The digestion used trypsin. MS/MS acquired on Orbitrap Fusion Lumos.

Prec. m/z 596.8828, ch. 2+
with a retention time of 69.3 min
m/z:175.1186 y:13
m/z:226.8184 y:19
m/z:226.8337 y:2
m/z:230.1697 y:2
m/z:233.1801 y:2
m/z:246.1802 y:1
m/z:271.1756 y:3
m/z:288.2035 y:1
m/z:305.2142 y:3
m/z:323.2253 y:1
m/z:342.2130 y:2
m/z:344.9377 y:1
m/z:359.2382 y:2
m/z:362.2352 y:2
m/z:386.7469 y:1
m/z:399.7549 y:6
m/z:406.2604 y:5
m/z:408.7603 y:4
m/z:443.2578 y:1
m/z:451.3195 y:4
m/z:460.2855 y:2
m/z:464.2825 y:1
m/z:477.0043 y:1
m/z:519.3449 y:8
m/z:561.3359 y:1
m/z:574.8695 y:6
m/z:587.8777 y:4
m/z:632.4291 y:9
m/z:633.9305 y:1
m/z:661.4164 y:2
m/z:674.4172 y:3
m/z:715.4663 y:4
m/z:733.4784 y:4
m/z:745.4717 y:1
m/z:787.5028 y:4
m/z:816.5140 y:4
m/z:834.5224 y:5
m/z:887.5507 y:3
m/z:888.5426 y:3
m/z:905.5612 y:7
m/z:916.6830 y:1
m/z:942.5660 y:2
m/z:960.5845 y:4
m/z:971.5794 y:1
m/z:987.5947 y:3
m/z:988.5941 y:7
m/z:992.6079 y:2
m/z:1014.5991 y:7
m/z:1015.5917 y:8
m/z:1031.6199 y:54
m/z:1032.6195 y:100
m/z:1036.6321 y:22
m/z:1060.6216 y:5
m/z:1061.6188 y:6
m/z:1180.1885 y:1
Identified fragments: {"y_1": 175.1186, "b_3": 632.4291, "b_2": 519.3449, "b_6": 905.5612, "b_5": 834.5224, "b_1": 406.2604, "b_5-H2O": 816.5140, "b_4": 733.4784, "y_7": 787.5028, "b_4-H2O": 715.4663, "p-H2O²⁺": 587.8777, "y_6": 674.4172, "intact tag": 305.2142, "y_2-NH3": 271.1756, "b_6-H2O": 887.5507, "y_4": 460.2855, "y_3": 359.2382, "y_3-NH3": 342.2130, "y_2": 288.2035, "y_4-NH3": 443.2578, "y_5": 561.3359}
What it could be:
1. [TMTpro]-TLLTTALR - near certain
Molecular formula: C47[13C]7H98N12[15N]2O15 | Calculated mass: 1191.7512 Da | Precursor error: -0.1 ppm | Intensity explained: 24% | Backbone bonds with an ion: 7 of 7 | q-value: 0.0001 | Order not shown by the fragments: none